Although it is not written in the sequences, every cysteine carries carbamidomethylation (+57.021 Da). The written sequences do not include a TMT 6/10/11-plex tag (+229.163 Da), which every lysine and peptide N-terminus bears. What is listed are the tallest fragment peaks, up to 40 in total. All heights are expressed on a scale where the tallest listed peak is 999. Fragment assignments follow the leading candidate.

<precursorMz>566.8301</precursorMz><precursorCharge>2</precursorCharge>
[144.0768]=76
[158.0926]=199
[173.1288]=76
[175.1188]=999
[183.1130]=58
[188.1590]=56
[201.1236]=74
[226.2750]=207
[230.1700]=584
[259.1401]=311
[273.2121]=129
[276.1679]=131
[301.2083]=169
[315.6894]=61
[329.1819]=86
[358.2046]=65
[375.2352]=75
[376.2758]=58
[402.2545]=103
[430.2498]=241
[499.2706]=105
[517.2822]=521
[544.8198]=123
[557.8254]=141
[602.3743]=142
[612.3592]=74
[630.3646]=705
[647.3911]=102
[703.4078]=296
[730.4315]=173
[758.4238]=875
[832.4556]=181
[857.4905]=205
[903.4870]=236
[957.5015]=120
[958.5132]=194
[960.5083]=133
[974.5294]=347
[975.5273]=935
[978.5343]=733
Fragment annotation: 175.12 y1 +R, 276.17 y2 +T, 375.24 y3 +V, 703.41 y6 +SLQ, 832.46 y7 +E, 301.21 b1 +A, 430.25 b2 +E, 517.28 b3 +S, 630.36 b4 +L, 758.42 b5 +Q, 857.49 b6 +V, 158.09 y1-NH3, 259.14 y2-NH3, 358.20 y3-NH3, 499.27 b3-H2O, 612.36 b4-H2O, 273.21 a1, 402.25 a2, 602.37 a4, 730.43 a5, 557.83 precursor-H2O++, 173.13 internal-SL-CO, 183.11 internal-SL-H2O, 201.12 internal-SL, 329.18 internal-SLQ, 230.17 intact tag
Plausible peptides: {"AESLQVTR": 0.99}
Modifications: only the fixed ones
Chemical formula: C45[13C]4H86N13[15N]O16
Error: +0.5 ppm
Bond coverage: 7 of 7
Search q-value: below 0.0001
From protein: Vesicle-fusing ATPase (NSF, P46459)
Protein's organism: Homo sapiens

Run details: Species sampled: Homo sapiens. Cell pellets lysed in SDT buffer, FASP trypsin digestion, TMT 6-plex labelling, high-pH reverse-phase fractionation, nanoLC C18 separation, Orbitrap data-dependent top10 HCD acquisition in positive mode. Experimental condition: strain: SaOS-2; material: osteosarcoma cells; tmt mix: MST4 overexpression and empty vector control, three replicates each. Proteins were subjected to digestion with trypsin. The instrument was Orbitrap Fusion, and the fragmentation method was HCD.